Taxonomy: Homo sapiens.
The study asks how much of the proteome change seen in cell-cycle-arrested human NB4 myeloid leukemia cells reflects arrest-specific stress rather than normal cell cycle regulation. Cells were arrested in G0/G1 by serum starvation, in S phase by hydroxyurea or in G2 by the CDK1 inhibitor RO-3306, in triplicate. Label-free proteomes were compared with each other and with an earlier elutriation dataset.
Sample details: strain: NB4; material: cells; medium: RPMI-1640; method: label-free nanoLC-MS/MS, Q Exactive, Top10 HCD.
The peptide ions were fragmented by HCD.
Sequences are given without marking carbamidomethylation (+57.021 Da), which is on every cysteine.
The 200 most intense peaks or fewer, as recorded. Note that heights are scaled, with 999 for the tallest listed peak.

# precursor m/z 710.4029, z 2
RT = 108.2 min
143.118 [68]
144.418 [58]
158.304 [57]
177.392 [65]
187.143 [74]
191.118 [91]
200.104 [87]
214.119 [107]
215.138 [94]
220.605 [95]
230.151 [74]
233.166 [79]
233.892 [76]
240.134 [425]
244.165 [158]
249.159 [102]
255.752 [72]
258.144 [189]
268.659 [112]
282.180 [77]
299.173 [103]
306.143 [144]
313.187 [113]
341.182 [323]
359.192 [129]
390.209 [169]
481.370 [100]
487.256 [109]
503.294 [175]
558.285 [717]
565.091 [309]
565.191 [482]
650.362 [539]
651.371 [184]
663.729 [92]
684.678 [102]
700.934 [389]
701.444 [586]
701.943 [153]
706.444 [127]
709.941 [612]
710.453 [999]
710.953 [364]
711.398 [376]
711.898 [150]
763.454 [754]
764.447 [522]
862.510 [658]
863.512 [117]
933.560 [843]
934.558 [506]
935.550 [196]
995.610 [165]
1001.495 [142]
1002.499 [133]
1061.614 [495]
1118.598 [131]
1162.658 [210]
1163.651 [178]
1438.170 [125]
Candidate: [Carbamyl]-TITQAVIFINTR, 50% / [Carbamyl]-TITQAVIFLNTR, 50%
Neutral mass: 1418.791 Da
Annotation, assuming the first:
int. IT-28	187.143
int. QA	200.104
int. IT	215.138
a(2)	230.151
b(2)-18	240.134
b(2)	258.144
int. QAV	299.173
b(3)-18	341.182
b(3)	359.192
y(3)	390.209
b(4)	487.256
y(4)	503.294
b(5)	558.285
y(5)	650.362
y(5) M+1	651.371
y(6)	763.454
y(7)	862.510
y(7) M+1	863.512
y(8)	933.560
y(8) M+1	934.558
y(9)	1061.614
y(10)	1162.658